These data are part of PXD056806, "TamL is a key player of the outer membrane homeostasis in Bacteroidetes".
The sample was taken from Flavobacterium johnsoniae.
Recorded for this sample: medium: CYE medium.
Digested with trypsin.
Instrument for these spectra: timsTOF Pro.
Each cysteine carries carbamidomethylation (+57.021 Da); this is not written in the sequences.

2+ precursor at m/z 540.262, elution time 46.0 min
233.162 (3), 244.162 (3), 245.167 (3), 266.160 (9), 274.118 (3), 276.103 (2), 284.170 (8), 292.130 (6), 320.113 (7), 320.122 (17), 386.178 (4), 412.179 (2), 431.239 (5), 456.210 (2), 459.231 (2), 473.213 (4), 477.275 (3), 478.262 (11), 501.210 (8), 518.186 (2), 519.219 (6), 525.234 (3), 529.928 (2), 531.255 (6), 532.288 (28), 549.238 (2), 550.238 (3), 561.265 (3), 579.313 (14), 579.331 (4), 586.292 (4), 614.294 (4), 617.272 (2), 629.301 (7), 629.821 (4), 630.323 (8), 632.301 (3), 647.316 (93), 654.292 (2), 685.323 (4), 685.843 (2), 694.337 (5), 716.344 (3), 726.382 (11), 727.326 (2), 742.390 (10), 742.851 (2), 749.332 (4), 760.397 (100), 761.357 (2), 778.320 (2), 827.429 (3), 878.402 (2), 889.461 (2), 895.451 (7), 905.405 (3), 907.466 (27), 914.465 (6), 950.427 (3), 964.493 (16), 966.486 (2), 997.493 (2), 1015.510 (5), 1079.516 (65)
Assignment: DGFIDTFHK
Match confidence: 99%
PTMs: none
Calculated mass: 1078.5084 Da
Matched intensity: 70%
Bond coverage: 7 of 8
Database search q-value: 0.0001
Protein: Aconitate hydratase A (SAMN05444388_11334, A0A1M5U8C6)
Protein positions: 404-412
Species: Flavobacterium johnsoniae
Measured neutral mass: 1078.509 Da
Order not fixed by the main ion series: H8-K9
Peak assignments: 266.160 y2-H2O, 284.170 y2, 292.130 a3, 320.122 b3, 386.178 int TFH, 431.239 y3, 501.210 int DTFH, 531.255 precursor-H2O 2+, 532.288 y4, 629.301 y5-H2O, 647.316 y5, 742.390 y6-H2O, 760.397 y6, 889.461 y7-H2O, 907.466 y7, 964.493 y8, 1079.516 precursor
Probably co-isolated: FSEDKTSTFTFSPK/3 at m/z 541.26, with 478.262 y4, 579.313 y5, 726.382 y6, 827.429 y7, 914.465 y8, 1015.510 y9